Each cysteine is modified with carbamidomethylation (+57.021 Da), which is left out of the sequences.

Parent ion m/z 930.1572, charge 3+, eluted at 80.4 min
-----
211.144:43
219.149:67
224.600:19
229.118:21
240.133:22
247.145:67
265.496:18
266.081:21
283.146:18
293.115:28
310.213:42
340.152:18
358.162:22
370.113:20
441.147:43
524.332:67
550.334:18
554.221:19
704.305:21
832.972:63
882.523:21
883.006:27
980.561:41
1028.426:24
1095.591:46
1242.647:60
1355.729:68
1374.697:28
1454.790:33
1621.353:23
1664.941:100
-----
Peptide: VFYEEELDVPLVLFDEVLDHVLR
Posterior probability: 90%
Competing matches: none
Modified residues: none
From protein: Dynein heavy chain, cytoplasmic (GEV33_004903, A0A8J6HPC7)
Order not fixed by the main ion series: V1-F2, Y3-D8, P10-L11, E16-D19, H20-R23
Fragment ions:
211.144  int. PL
219.149  a2
229.118  int. LD
247.145  b2
293.115  int. YE
310.213  int. VPL
340.152  int. ELD-H2O
358.162  int. ELD
524.332  y4
832.972  y14²⁺
882.523  y15²⁺
980.561  y8
1095.591  y9
1242.647  y10
1355.729  y11
1454.790  y12
1664.941  y14

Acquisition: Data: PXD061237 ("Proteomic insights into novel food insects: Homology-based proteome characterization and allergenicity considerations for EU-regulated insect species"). The proteins underwent trypsin digestion. Mass spectrometer: Q Exactive HF.